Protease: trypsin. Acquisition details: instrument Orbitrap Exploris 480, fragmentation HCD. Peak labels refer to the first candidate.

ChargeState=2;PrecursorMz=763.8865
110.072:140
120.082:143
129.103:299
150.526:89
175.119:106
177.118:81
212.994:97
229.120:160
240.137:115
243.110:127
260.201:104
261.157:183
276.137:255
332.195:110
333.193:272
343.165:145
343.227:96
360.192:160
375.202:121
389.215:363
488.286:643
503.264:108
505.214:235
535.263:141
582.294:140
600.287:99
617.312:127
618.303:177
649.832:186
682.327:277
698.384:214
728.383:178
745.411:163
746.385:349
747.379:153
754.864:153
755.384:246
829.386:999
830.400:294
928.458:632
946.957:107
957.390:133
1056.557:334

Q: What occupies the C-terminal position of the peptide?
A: R, arginine.

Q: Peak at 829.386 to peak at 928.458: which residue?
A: The two peaks differ by 99.072; this matches valine (V), residue mass 99.068.

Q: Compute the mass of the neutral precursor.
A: First m/z − 1.00728, then × 2: 1525.758 Da.

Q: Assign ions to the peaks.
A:
y1 +R 175.119
y3 +TG 333.193
y6 +FSD 682.327
y7 +F 829.386
y8 +V 928.458
y9 +K 1056.557
y11++ +NQ 649.832
b2 +VE 229.120
b3 +N 343.165
b6 +QKV 698.384
b5-NH3 582.294
prec-NH3++ 755.384
NQ internal 243.110
imm F 120.082

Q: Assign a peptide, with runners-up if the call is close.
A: {"VENQKVFFSDTGR": "99%"}

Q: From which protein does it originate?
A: Yijf periplasmic ecs4873 cc1379 signal domain pm0035 (DEACI_1732, A0A8S0VY43), residues 125 to 137.

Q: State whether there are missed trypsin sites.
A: Yes, 1; the enzyme did not cut after K5.

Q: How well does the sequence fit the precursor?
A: Taking 763.8835 as the calculated m/z, the error equals +3.9 ppm.